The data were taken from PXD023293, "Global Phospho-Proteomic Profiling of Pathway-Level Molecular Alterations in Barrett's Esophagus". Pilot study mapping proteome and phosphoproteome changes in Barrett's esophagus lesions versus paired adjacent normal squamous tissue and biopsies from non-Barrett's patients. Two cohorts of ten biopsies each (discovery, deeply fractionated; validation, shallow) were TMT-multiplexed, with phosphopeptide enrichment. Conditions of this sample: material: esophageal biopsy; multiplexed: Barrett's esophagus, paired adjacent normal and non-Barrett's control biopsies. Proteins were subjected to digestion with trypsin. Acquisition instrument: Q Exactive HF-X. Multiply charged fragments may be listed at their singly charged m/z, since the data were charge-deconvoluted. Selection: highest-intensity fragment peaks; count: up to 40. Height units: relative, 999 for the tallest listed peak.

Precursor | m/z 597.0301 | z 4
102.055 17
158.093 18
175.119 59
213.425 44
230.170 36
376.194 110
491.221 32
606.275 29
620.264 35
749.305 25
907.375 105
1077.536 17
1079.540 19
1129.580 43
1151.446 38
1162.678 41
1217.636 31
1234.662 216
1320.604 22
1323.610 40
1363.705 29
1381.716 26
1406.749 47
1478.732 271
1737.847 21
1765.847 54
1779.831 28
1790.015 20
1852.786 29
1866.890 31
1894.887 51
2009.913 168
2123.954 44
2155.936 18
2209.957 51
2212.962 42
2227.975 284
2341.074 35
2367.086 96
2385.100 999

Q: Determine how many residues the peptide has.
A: 16 residues in total.

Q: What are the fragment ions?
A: 175.119 [y1 +R]; 376.194 [y3 +NS]; 491.221 [y4 +D]; 620.264 [y5 +E]; 749.305 [y6 +E]; 907.375 [y8 +GT]; 1151.446 [y10 +ED]; 1779.831 [y13 +RK(tmt)D]; 606.275 [b3 +(tmt)-TC(cam)D]; 1234.662 [b6 +RK(tmt)D]; 1363.705 [b7 +E]; 1478.732 [b8 +D]; 1765.847 [b11 +GTE]; 1894.887 [b12 +E]; 2009.913 [b13 +D]; 2123.954 [b14 +N]; 158.093 [y1-NH3]; 1217.636 [b6-NH3]; 1737.847 [a11]; 1866.890 [a12]; 2385.100 [parent]; 102.055 [E immonium]; 230.170 [cleaved tag]

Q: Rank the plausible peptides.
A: (tmt)-TC(cam)DRK(tmt)DEDGTEEDNSR
Assignment confidence: firm

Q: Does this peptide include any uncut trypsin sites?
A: 2 missed: after R4 and K5.